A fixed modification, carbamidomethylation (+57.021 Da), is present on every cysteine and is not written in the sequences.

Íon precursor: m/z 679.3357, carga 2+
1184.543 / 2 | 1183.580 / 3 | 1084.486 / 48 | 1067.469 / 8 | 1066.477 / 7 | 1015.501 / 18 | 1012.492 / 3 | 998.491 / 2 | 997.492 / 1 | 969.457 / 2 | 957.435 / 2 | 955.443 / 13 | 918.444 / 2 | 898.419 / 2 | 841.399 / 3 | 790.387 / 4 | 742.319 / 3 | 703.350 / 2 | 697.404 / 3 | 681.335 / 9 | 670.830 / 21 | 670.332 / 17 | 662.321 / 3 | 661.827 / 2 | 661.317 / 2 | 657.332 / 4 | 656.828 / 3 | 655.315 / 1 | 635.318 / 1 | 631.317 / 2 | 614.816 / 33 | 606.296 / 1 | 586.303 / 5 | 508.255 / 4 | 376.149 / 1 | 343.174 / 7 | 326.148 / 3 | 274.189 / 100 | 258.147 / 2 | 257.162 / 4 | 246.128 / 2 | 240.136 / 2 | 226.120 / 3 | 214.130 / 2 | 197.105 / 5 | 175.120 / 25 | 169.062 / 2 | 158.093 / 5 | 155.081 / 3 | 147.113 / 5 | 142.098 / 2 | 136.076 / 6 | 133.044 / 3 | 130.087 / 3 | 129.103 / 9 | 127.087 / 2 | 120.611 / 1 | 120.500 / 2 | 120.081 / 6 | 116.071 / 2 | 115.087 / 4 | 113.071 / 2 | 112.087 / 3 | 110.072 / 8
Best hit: Q(deam)GRPQSWQDVR - good
Mods: deamidation on Q1; Calculated monoisotopic mass: 1356.6535 Da; Intensity explained: 71%; Bond coverage: 10 of 10; From protein: Laminin subunit beta-3 (LAMB3, Q13751); Position in protein: 162-172; Organism: Homo sapiens; Measured neutral mass: 1356.657 Da; Residues whose order the peaks leave open: none
Labelled peaks:
274.189 → y2
1084.486 → b9
614.816 → y10^2
175.120 → y1
670.830 → parent-NH3^2
1015.501 → y8
670.332 → parent-H2O^2
1066.477 → b9-H2O
343.174 → b3
586.303 → y9^2
158.093 → y1-NH3
508.255 → y8^2
257.162 → y2-NH3
790.387 → y6
112.087 → imm(R-NH3)
742.319 → PQSWQD internal
226.120 → PQ internal
326.148 → b3-NH3
841.399 → b7
969.457 → b8
214.130 → GR internal
703.350 → y5
169.062 → b2-H2O
918.444 → y7
998.491 → y8-H2O+i
997.492 → y8-H2O
655.315 → b6
606.296 → y10-NH3^2

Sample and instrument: Sample species: Homo sapiens. Digestion protease: trypsin. Acquisition was done on Q Exactive HF.